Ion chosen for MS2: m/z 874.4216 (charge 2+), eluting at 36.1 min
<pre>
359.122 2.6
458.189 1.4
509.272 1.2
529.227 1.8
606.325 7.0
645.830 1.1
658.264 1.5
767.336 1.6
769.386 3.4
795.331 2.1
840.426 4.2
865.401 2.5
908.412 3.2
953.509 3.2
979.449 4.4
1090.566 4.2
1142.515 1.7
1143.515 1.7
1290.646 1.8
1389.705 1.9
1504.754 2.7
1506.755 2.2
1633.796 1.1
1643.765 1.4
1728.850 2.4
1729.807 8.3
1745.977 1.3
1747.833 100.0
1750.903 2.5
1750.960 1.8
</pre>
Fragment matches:
509.272,y4
606.325,y5
769.386,y6
840.426,y7
953.509,y8
1090.566,y9
1290.646,y11
645.830,y11 2+
1389.705,y12
1504.754,y13
1633.796,y14
359.122,b3
458.189,b4
529.227,b5
658.264,b6
795.331,b7
908.412,b8
979.449,b9
1142.515,b10
767.336,a7
865.401,precursor-H2O 2+
1747.833,precursor
1143.515,b10 iso1
Candidate: NEDVAEHLAYPTNFK (99%)
Observed mass: 1746.829 Da | Termini: one end was not made by the enzyme

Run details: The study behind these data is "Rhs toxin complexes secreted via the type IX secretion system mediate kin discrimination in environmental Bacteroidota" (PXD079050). The sample was sourced from Chryseobacterium nematophagum. Recorded for this sample: material: culture supernatant (secreted proteins); time: overnight culture; extract: TCA precipitation. The peptides result from digestion with trypsin. The instrument in this experiment was timsTOF HT.